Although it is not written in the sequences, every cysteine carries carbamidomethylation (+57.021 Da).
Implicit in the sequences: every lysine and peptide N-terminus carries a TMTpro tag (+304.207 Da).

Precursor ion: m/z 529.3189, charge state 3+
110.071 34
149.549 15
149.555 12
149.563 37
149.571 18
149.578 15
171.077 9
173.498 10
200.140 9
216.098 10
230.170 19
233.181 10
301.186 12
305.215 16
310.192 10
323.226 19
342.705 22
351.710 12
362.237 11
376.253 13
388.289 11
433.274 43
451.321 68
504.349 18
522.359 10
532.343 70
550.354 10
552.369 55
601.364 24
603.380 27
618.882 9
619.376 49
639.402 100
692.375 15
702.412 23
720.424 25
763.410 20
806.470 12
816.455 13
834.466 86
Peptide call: AGVSTNISTK
Estimated confidence: 99%
Chemical formula: C56[13C]14H122N14[15N]4O22
Precursor mass error: +1.0 ppm
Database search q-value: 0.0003
Species: Mus musculus
Stretches of unproven order: none
What each peak is:
m/z 451.321: y1
m/z 552.369: y2
m/z 639.402: y3
m/z 376.253: b1
m/z 433.274: b2
m/z 532.343: b3
m/z 619.376: b4
m/z 720.424: b5
m/z 834.466: b6
m/z 601.364: b4-H2O
m/z 702.412: b5-H2O
m/z 816.455: b6-H2O
m/z 504.349: a3
m/z 806.470: a6
m/z 216.098: internal-TN
m/z 305.215: tag ion

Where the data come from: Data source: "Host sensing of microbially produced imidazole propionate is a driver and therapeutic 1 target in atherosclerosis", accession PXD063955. Species sampled: Mus musculus. enzyme=trypsin. Tandem mass spectra were obtained on Orbitrap Fusion by means of HCD fragmentation.